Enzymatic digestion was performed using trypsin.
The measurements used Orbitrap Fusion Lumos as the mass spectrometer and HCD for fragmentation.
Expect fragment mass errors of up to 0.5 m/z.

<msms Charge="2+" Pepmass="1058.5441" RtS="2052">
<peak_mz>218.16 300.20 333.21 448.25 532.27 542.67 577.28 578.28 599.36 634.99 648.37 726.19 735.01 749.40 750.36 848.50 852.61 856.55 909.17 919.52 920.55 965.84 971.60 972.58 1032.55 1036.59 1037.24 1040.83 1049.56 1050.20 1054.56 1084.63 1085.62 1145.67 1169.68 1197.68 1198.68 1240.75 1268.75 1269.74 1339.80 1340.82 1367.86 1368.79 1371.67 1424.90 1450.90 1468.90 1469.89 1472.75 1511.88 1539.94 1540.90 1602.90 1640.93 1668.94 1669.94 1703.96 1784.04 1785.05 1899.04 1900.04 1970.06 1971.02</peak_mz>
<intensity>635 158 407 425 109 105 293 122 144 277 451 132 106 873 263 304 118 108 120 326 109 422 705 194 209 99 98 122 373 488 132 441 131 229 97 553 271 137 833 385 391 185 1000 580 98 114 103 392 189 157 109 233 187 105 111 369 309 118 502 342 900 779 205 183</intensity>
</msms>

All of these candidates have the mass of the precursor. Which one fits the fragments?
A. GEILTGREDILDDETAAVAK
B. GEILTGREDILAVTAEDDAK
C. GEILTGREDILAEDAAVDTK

(B)
Totals of matched b and y ions: 18 for A, 32 for B and 19 for C.

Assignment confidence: 99%
Matched peaks: 218.16 = y2 | 300.20 = b3 | 333.21 = y3 | 448.25 = y4 | 577.28 = y5 | 578.28 = y5 13C | 599.36 = b11²⁺ | 634.99 = b12²⁺ | 648.37 = y6 | 735.01 = b14²⁺ | 749.40 = y7 | 750.36 = y7 13C | 848.50 = y8 | 852.61 = y16²⁺ | 856.55 = b8 | 909.17 = y17²⁺ | 919.52 = y9 | 920.55 = y9 13C | 965.84 = y18²⁺ | 971.60 = b9 | 972.58 = b9 13C | 1032.55 = y10 | 1049.56 = precursor-H2O²⁺ | 1084.63 = b10 | 1085.62 = b10 13C | 1145.67 = y11 | 1169.68 = a11 | 1197.68 = b11 | 1198.68 = b11 13C | 1240.75 = a12 | 1268.75 = b12 | 1269.74 = b12 13C | 1367.86 = b13 | 1368.79 = b13 13C | 1371.67 = y13-H2O | 1450.90 = b14-H2O | 1468.90 = b14 | 1469.89 = b14 13C | 1511.88 = a15 | 1539.94 = b15 | 1540.90 = b15 13C | 1602.90 = y15 | 1640.93 = a16 | 1668.94 = b16 | 1669.94 = b16 13C | 1703.96 = y16 | 1784.04 = b17 | 1785.05 = b17 13C | 1899.04 = b18 | 1900.04 = b18 13C | 1970.06 = b19 | 1971.02 = b19 13C